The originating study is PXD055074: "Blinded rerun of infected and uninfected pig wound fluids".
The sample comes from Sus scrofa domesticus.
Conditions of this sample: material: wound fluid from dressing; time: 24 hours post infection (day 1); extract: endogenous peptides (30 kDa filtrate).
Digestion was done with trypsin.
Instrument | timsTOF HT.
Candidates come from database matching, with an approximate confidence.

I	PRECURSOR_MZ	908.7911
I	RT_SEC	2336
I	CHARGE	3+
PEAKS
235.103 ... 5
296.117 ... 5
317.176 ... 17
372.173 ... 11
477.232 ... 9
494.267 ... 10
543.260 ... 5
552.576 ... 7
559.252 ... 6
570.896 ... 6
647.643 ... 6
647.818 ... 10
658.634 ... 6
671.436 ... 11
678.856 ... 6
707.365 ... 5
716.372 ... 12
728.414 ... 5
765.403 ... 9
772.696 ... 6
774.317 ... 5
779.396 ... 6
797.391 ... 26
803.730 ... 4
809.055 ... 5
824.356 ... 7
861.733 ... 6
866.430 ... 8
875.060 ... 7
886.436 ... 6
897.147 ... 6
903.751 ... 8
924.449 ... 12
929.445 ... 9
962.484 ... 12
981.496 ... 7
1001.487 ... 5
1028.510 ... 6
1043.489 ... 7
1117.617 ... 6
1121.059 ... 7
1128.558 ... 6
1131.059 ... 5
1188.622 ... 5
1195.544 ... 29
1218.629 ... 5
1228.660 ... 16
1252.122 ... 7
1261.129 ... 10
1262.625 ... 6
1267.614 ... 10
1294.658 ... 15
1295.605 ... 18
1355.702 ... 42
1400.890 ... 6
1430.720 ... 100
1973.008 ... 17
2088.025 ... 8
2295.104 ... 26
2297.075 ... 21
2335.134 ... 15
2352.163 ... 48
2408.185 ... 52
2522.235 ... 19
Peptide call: EEIPPADLSDQVPDTESETKILLQG (confidence 90%)
Formula: C117H190N28O46
Matched intensity: 41%
Backbone bonds with an ion: 11 of 24
Neutral mass: 2723.351 Da
Specificity: one end was not made by the enzyme
Residues the ladder does not order: E1-I3, P5-A6, L8-Q11, P13-T15, E16-T19, K20-I21, Q24-G25
Matched peaks: 317.176 = y3; 671.436 = y6; 1117.617 = y10; 1430.720 = y13; 765.403 = y14^2; 1973.008 = y18; 2088.025 = y19; 1128.558 = y21^2; 372.173 = b3; 1195.544 = b11; 2295.104 = b21; 2408.185 = b22; 1261.129 = b23^2; 707.365 = y13-NH3^2; 2335.134 = y22-H2O; 1252.122 = b23-H2O^2